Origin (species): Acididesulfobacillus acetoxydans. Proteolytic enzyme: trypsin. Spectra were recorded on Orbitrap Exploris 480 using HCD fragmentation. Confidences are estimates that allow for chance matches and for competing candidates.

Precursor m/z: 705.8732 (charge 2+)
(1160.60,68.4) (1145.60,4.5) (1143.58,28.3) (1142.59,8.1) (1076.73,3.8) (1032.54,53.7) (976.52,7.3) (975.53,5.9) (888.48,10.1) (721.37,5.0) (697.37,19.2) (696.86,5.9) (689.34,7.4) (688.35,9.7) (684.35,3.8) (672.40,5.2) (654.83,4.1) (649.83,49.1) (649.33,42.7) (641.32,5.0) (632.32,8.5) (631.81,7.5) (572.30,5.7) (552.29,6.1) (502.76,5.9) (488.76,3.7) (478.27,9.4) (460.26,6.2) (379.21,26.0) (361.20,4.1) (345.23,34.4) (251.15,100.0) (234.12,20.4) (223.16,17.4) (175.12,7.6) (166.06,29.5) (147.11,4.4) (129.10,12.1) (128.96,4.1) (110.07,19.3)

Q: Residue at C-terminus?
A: R, that is, arginine.

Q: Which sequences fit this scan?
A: LHQGSSEIVDGIR (confident)

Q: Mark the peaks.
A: 110.07 [H immonium] | 175.12 [y1+] | 223.16 [a2+] | 251.15 [b2+] | 345.23 [y3+] | 361.20 [b3-H2O+] | 379.21 [b3+] | 460.26 [y4+] | 649.33 [y12++] | 649.83 [y12++ M+1] | 696.86 [p-H2O++] | 697.37 [p-NH3++] | 888.48 [y8+] | 975.53 [y9+] | 1032.54 [y10+] | 1142.59 [y11-H2O+] | 1143.58 [y11-NH3+] | 1160.60 [y11+]

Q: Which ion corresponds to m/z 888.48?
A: Identity of m/z 888.48: y8+ - the last 8 residues (SEIVDGIR), charge 1+.

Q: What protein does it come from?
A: Carbamoyl phosphate synthase large chain (carB, A0A8S0XCU6), residues 986 to 998.